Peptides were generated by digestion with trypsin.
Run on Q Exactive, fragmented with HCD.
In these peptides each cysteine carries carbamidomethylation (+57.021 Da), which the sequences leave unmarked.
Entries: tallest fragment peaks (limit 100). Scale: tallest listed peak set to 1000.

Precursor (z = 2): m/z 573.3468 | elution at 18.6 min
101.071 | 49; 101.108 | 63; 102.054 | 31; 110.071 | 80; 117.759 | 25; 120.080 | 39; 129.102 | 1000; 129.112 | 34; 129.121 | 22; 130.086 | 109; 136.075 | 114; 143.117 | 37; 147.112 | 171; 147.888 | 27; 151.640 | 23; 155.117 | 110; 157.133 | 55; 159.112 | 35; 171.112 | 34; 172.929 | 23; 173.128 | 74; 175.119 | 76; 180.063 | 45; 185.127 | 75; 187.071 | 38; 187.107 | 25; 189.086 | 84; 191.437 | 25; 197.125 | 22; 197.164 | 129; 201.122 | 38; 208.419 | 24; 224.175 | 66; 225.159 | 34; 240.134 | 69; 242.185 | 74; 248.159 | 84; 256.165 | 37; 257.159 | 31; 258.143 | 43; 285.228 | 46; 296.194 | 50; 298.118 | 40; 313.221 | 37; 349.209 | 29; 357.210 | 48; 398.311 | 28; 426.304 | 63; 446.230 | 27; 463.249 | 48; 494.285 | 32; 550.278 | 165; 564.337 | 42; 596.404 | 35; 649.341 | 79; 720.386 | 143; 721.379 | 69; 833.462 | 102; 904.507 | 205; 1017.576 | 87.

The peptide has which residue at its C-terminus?
Lysine, i.e. K.

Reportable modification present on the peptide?
The answer is no.

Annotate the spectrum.
  147.112 y1 +K
  248.159 y2 +T
  349.209 y3 +T
  463.249 y4 +N
  550.278 y5 +S
  649.341 y6 +V
  720.386 y7 +A
  833.462 y8 +L
  904.507 y9 +A
  1017.576 y10 +L
  242.185 b2 +KL
  313.221 b3 +A
  426.304 b4 +L
  596.404 b6 +AV
  129.102 y1-H2O
  130.086 y1-NH3
  446.230 y4-NH3
  224.175 b2-H2O
  225.159 b2-NH3
  296.194 b3-NH3
  101.108 a1
  285.228 a3
  398.311 a4
  564.337 prec-H2O++
  240.134 int AVS-H2O
  256.165 int ALA
  258.143 int AVS

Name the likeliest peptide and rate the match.
KLALAVSNTTK (99%)

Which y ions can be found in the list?
y1, y2, y3, y4, y5, y6, y7, y8, y9 and y10.

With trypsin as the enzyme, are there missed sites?
The count is 1, after K1.

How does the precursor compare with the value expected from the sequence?
The computed m/z is 573.3481; the error is therefore -2.2 ppm.

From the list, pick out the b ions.
b2, b3, b4 and b6.